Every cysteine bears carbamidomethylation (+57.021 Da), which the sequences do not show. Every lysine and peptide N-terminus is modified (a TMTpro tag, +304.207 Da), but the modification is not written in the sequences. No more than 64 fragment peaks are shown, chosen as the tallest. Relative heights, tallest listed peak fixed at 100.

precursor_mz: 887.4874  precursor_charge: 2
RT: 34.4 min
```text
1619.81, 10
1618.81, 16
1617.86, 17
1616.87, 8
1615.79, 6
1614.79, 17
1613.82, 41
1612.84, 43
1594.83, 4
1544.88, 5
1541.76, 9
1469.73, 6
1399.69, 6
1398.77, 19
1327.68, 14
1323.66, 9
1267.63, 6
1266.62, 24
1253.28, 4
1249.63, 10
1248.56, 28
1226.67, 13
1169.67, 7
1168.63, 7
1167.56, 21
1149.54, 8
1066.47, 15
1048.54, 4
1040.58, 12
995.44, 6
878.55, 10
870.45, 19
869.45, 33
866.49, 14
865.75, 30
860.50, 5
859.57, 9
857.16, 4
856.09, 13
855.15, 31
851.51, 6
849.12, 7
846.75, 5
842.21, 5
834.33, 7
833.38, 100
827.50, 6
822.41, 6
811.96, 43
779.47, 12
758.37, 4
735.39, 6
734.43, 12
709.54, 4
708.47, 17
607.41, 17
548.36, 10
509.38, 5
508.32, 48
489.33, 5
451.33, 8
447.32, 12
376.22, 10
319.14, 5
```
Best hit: AATGECTATVGK
Confidence: 99%
PTMs: only the fixed ones
Elemental formula: C62[13C]14H130N16[15N]4O25S
Calculated mass: 1772.9588 Da
Explained intensity: 42%
Protein: Kininogen-1 (KNG1, P01042)
Residues: 102-113
Residues whose order the peaks leave open: G4-E5, C6-T7
Matched peaks: 451.33 (y(1) +K), 508.32 (y(2) +G), 607.41 (y(3) +V), 708.47 (y(4) +T), 779.47 (y(5) +A), 1040.58 (y(7) +CT), 1226.67 (y(9) +GE), 1327.68 (y(10) +T), 1398.77 (y(11) +A), 376.22 (b(1) +A), 447.32 (b(2) +A), 548.36 (b(3) +T), 734.43 (b(5) +GE), 995.44 (b(7) +CT), 1066.47 (b(8) +A), 1167.56 (b(9) +T), 1266.62 (b(10) +V), 1323.66 (b(11) +G), 1048.54 (b(8)-H2O), 1149.54 (b(9)-H2O), 1248.56 (b(10)-H2O), 866.49 (a(6)), 878.55 (precursor-H2O++), 509.38 (y(2) isotope), 709.54 (y(4) isotope), 735.39 (b(5) isotope), 1168.63 (b(9) isotope), 1249.63 (b(10)-H2O isotope), 1267.63 (b(10) isotope), 1399.69 (y(11) isotope)

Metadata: Source species: Homo sapiens. Sample details: material: retina (macular punch inferior to fovea); mixed in multiplex: post-mortem interval 12 h and 18 h, 7 donors; fraction: high pH fraction 22% acetonitrile. For digestion, trypsin was used. Measured on Orbitrap Eclipse (CID). Expect fragment mass errors of up to 0.5 m/z.